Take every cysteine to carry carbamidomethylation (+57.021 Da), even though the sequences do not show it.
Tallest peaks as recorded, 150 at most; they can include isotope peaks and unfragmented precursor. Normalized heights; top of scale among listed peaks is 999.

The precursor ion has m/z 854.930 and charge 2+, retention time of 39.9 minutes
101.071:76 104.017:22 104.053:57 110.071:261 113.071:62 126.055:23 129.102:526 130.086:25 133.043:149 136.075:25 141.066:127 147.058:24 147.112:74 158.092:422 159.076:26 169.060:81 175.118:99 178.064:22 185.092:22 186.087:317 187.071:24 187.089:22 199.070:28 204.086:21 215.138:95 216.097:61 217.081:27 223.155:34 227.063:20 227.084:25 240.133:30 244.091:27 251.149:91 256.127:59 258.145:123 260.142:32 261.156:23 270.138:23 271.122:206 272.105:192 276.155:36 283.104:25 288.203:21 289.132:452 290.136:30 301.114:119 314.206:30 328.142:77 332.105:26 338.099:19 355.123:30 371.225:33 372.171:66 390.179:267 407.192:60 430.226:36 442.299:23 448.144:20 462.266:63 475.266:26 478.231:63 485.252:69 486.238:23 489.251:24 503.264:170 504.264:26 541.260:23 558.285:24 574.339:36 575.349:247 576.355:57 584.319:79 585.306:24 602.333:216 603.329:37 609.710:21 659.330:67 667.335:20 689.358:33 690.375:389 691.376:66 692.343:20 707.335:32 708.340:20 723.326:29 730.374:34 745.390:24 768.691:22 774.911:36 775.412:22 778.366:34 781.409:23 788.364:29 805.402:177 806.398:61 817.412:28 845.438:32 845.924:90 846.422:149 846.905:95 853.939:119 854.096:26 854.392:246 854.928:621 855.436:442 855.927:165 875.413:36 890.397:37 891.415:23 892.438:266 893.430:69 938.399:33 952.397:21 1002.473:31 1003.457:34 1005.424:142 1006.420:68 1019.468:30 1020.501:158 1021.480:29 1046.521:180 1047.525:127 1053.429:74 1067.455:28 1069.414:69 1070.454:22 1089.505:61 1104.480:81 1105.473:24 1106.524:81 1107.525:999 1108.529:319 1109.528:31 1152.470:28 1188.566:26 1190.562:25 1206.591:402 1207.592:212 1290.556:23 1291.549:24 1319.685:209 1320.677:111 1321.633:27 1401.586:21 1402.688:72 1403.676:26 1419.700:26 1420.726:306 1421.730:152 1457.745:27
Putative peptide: CKTLVSQSN[+0.9840]DLSSLR
ID confidence: firm
Next best: none
Modified residues: deamidation on N9; Chemical formula: C69H121N21O27S; Share of listed intensity explained: 61%; Cleavages seen: 13 of 14; Protein: Sperm acrosome-associated protein 9 (SPACA9, Q96E40); Stretches of unproven order: none
Explained peaks: y10 at 1107.525, precursor^2 at 854.928, b2 at 289.132, precursor^2+i at 855.436, y1-17 at 158.092, y11 at 1206.591, y6 at 690.375, y10+i at 1108.529, y13 at 1420.726, b3 at 390.179, y8 at 892.438, y5 at 575.349, b5 at 602.333, y11+i at 1207.592, y12 at 1319.685, b2-18 at 271.122, b2-17 at 272.105, y7 at 805.402, b4 at 503.264, y9 at 1020.501, y13+i at 1421.730, a1 at 133.043, precursor-17^2 at 846.422, y12+i at 1320.677, y1 at 175.118, internal TL at 215.138, precursor-18^2 at 845.924, b5-18 at 584.319, imm Q at 101.071, b4-18 at 485.252, y6+i at 691.376, b3-18 at 372.171, y4 at 462.266, internal SQ at 216.097, y10-18 at 1089.505, y5+i at 576.355, y8-17 at 875.413, y14^2 at 774.911, a5 at 574.339, y9-17 at 1003.457, b6 at 689.358, y10+2i at 1109.528, b9 at 1019.468, internal TLV at 314.206, b2+i at 290.136, b7 at 817.412, a4 at 475.266, b4+i at 504.264, y11-18 at 1188.566, b5-17 at 585.306, internal KTLV at 442.299, b4-17 at 486.238, y14^2+i at 775.412, y2 at 288.203

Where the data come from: organism=Homo sapiens. Recorded for this sample: material: ejaculated spermatozoa. Protein digestion was performed with trypsin. Fragmentation used: HCD.